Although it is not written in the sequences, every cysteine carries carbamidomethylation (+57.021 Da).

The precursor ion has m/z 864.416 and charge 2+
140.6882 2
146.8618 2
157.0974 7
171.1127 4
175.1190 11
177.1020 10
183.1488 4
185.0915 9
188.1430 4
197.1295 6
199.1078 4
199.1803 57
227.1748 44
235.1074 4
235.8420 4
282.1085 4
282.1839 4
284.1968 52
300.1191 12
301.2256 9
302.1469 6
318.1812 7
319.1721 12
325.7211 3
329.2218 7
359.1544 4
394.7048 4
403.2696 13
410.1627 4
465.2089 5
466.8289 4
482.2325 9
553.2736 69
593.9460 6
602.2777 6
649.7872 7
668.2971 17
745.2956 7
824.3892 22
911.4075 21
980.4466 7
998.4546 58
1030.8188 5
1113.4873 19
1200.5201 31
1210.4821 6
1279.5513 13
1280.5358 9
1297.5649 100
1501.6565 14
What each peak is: y_13+ = 1297.5649, y_5+ = 553.2736, y_10+ = 998.4546, a_2+ = 199.1803, b_3+ = 284.1968, b_2+ = 227.1748, y_12+ = 1200.5201, y_8+ = 824.3892, y_11+ = 1113.4873, y_6+ = 668.2971, y_15+ = 1501.6565, y_13-H2O+ = 1279.5513, internal-PSD = 300.1191, y_3+ = 319.1721, y_1+ = 175.1190, y_4+ = 482.2325, y_13-NH3+ = 1280.5358, internal-PS = 185.0915, internal-GV = 157.0974, internal-LGF = 318.1812, y_10-H2O+ = 980.4466, y_3-NH3+ = 302.1469, y_4-NH3+ = 465.2089, internal-SGVD = 359.1544, internal-AY = 235.1074, internal-PSD-H2O = 282.1085, internal-LG = 171.1127
Likeliest peptide: ILGFPSDSSGVDAYGSR, probability 0.99
Mods: none
Molecular formula: C75H114N20O27
Monoisotopic mass: 1726.8162 Da
Explained intensity: 81%
Species: Madurella mycetomatis

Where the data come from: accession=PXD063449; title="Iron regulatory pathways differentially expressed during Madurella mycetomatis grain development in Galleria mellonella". Material from Madurella mycetomatis was analysed. Madurella mycetomatis grain formation was studied in a Galleria mellonella larval infection model by transcriptomics. Experimental condition: strain: MM55; material: mycelia; treatment: iron limitation; time: 7 days; medium: iron-deplete yeast nitrogen base with glucose and glutamine, pH 6.5; extract: SDS lysate, FASP tryptic digest. Digested with trypsin. The peptide ions were fragmented by HCD; the mass spectrometer was Q Exactive.